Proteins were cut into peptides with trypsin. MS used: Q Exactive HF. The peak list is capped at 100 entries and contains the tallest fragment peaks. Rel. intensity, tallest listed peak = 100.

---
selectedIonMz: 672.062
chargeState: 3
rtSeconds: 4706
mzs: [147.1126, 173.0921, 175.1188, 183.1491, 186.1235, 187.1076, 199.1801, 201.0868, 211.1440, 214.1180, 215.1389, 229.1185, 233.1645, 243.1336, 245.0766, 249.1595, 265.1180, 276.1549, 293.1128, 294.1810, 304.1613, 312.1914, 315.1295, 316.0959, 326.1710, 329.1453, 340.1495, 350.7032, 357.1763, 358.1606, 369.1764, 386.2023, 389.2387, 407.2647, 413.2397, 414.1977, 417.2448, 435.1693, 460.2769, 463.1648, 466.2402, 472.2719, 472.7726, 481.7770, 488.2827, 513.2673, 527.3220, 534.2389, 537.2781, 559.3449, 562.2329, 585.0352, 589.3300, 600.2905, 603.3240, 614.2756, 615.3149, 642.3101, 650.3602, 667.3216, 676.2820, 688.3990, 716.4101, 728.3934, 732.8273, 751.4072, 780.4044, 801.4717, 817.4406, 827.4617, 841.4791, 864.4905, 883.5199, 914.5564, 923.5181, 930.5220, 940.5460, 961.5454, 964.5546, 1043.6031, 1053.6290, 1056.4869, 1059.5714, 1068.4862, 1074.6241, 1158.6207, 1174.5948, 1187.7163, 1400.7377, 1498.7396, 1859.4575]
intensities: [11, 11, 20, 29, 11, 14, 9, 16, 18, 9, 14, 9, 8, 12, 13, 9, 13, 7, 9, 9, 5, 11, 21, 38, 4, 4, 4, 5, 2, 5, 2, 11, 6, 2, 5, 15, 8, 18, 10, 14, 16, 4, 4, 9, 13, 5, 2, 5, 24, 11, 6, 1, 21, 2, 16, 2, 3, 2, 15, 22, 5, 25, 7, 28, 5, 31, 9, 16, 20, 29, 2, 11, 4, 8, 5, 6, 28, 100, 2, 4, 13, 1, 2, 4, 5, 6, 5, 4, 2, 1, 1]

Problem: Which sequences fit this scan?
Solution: GLDKSNLVLIPLTLAGYAR (confidence 99%)

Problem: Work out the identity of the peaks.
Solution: 175.1188 (y(1)), 466.2402 (y(4)), 537.2781 (y(5)), 650.3602 (y(6)), 751.4072 (y(7)), 864.4905 (y(8)), 961.5454 (y(9)), 1074.6241 (y(10)), 1187.7163 (y(11)), 615.3149 (b(6)), 728.3934 (b(7)), 827.4617 (b(8)), 940.5460 (b(9)), 1053.6290 (b(10)), 527.3220 (b(10)(2+)), 472.2719 (y(9)-H2O(2+)), 923.5181 (b(9)-NH3), 294.1810 (internal-PLT-H2O), 312.1914 (internal-PLT), 472.7726 (y(9)-H2O(2+) isotope)

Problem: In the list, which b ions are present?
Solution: b6, b7, b8, b9 and b10.

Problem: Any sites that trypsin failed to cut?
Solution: Missed after K4; count 1.